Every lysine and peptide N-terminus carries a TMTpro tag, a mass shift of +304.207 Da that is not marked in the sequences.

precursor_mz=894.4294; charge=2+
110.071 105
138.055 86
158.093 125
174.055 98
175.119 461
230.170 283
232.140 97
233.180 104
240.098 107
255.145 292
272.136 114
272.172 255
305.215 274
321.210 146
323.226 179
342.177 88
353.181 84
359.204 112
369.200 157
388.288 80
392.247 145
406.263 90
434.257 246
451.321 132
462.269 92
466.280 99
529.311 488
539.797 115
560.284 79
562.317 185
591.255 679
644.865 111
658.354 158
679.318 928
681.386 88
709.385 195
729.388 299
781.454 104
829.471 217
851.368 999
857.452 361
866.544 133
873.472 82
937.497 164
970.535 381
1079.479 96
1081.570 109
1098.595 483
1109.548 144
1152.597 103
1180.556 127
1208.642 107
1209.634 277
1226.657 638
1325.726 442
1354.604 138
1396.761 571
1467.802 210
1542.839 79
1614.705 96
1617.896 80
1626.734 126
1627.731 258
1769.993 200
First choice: EQFLDGDAW[+31.9898]TNR
Match probability: 0.85
Intensity explained: 35%
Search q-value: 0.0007
Protein match: Calreticulin (Calr, P14211)
Position in protein: 25-36
Peak assignments:
ion	m/z
y1	175.119
y5	679.318
y7	851.368
y9	1079.479
y11	1354.604
b1	434.257
b2	562.317
b3	709.385
b5	937.497
b7	1109.548
y1-NH3	158.093
y2-NH3	272.136
y4-NH3	591.255
a1	406.263
a3	681.386
whole tag	305.215

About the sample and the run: Taxonomy: Mus musculus. Enzymatic digestion was performed using trypsin. Instrument = Orbitrap Fusion Lumos.